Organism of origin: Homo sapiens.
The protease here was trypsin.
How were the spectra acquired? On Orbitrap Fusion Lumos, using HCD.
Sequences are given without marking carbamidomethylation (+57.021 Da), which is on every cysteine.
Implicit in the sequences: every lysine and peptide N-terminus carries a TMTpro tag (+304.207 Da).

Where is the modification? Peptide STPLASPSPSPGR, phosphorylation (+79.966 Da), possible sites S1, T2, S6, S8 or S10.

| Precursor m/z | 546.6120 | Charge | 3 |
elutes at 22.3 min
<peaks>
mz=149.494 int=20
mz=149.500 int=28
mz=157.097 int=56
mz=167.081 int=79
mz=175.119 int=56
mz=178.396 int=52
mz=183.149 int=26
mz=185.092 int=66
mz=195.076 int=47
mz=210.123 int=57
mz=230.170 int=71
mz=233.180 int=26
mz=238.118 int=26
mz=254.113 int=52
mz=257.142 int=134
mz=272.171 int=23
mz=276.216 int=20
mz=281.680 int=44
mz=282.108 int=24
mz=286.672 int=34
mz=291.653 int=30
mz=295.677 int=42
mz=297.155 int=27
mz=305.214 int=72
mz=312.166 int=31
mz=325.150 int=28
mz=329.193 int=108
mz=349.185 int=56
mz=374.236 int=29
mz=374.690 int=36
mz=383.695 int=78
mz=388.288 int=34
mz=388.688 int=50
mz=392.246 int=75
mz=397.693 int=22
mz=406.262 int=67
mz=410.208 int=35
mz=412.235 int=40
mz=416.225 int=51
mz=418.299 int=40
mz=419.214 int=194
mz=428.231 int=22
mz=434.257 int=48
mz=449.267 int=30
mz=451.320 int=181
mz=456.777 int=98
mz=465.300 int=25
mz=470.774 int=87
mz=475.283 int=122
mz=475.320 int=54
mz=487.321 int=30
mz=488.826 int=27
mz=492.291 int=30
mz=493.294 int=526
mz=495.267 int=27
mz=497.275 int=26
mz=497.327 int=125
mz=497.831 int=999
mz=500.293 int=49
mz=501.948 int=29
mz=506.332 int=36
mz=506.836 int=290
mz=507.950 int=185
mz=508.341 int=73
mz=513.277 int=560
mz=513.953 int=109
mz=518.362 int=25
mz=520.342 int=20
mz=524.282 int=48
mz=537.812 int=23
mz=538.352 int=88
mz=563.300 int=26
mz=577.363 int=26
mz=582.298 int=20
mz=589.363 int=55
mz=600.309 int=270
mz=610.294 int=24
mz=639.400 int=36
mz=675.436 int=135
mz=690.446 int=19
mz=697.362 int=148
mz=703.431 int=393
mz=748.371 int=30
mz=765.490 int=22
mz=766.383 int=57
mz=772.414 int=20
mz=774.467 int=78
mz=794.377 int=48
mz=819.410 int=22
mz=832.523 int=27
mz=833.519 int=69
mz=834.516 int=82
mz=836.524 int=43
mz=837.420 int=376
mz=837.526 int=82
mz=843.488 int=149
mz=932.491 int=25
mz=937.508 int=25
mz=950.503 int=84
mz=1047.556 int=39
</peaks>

The ions y7++ at 349.185, y6+ at 600.309 and y7+ at 697.362 fit S6 and not S8. ion(s): b2+ at 493.294, b4+ at 703.431 and b5+ at 774.467 | fits: S6 | does not fit: T2. A modification at S6 accounts for y5+ at 513.277, y6+ at 600.309 and y7+ at 697.362, whereas one at S10 does not. The residue carrying it is S6: STPLAS(+79.97)PSPSPGR.

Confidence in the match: firm, 99%
Ions assigned:
157.10 PS-CO internal
167.08 PS-H2O internal
175.12 y1+
185.09 PS internal
257.14 y5++
291.65 y6-H2O++
305.21 cleaved tag
312.17 y3-NH3+
329.19 y3+
349.19 y7++
383.70 y8-H3PO4++
392.25 b1+
416.23 y4+
419.21 y9-H3PO4++
465.30 a2+
475.28 b2-H2O+
493.29 b2+
495.27 y5-H2O+
513.28 y5+
513.95 precursor-H3PO4+++
524.28 y11-H3PO4++
582.30 y6-H2O+
600.31 y6+
675.44 a4+
697.36 y7+
703.43 b4+
766.38 y8-H3PO4+
774.47 b5+
819.41 precursor++
837.42 y9-H3PO4+
843.49 b6-H3PO4+
950.50 y10-H3PO4+
1047.56 y11-H3PO4+